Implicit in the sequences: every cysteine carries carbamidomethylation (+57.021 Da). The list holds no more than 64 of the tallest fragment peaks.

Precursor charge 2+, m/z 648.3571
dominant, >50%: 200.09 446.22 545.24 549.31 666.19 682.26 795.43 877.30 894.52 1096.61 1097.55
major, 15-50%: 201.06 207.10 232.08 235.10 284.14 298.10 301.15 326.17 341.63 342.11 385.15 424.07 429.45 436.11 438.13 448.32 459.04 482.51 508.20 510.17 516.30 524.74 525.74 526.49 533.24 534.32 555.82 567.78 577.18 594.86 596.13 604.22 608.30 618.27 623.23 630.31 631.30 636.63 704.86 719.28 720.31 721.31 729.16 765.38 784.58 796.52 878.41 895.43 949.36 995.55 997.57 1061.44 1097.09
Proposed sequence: AQTTVLHVAAER
ID confidence: almost certain
Mods: none; Monoisotopic mass: 1294.6993 Da; Error: +0.2 ppm; Explained intensity: 34%; Protein: Nitrogenase iron protein (nifH, O34106); Residues: 53-64; Precursor neutral mass: 1294.700 Da; Order not shown by the fragments: A1-Q2, A9-R12
Annotation:
mz,ion
200.09,b2+
284.14,b3-NH3+
301.15,b3+
341.63,y6++
385.15,b4-NH3+
446.22,y4+
545.24,y5+
549.31,y10++
682.26,y6+
795.43,y7+
796.52,y7+ isotope
894.52,y8+
895.43,y8+ isotope
995.55,y9+
1096.61,y10+

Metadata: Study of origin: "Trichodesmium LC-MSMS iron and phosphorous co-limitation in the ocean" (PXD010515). Sampled organism(s): Trichodesmium erythraeum IMS101. Sample conditions: strain: IMS101. The proteins underwent trypsin digestion. For these measurements the instrument was Orbitrap Fusion. Fragment tolerance: 0.5 m/z.